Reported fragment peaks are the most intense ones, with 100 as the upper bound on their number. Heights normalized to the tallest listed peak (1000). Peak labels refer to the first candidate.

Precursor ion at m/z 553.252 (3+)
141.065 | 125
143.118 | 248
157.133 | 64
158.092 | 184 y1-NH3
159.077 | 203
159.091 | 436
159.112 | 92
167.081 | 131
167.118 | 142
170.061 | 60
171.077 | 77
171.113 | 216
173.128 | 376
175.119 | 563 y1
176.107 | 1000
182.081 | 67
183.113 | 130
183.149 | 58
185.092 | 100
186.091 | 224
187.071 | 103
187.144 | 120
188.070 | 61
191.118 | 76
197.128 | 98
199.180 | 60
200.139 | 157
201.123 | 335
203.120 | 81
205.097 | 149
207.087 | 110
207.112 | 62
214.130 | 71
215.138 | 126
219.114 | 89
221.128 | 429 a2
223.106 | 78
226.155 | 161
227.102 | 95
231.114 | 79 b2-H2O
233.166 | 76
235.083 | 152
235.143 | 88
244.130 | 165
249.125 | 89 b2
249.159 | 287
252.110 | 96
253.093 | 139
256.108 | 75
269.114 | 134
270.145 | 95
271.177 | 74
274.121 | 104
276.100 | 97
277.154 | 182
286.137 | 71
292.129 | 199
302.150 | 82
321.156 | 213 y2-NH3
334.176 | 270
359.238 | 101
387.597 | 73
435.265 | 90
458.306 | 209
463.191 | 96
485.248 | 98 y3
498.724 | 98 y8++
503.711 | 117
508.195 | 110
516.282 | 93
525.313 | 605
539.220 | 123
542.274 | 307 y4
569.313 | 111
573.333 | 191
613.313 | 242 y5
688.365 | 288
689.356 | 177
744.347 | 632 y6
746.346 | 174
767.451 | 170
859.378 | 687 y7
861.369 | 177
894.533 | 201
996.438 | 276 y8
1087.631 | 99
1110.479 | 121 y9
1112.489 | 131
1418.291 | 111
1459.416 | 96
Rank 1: FTGELNHDMAGFYR - near certain
Formula: C74H104N20O22S
Monoisotopic mass: 1656.7355 Da
Backbone bonds with an ion: 9 of 13
Species: Madurella mycetomatis
Measured neutral mass: 1656.734 Da
Cleavage: one end was not made by the enzyme

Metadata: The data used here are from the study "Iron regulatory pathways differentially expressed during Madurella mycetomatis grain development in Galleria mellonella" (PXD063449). The sample was sourced from Madurella mycetomatis. The sample: strain: MM55; material: mycelia; treatment: iron limitation; time: 7 days; medium: iron-deplete yeast nitrogen base with glucose and glutamine, pH 6.5; extract: SDS lysate, FASP tryptic digest. The proteins were cleaved with trypsin. Fragment spectra were generated by HCD and measured on Q Exactive.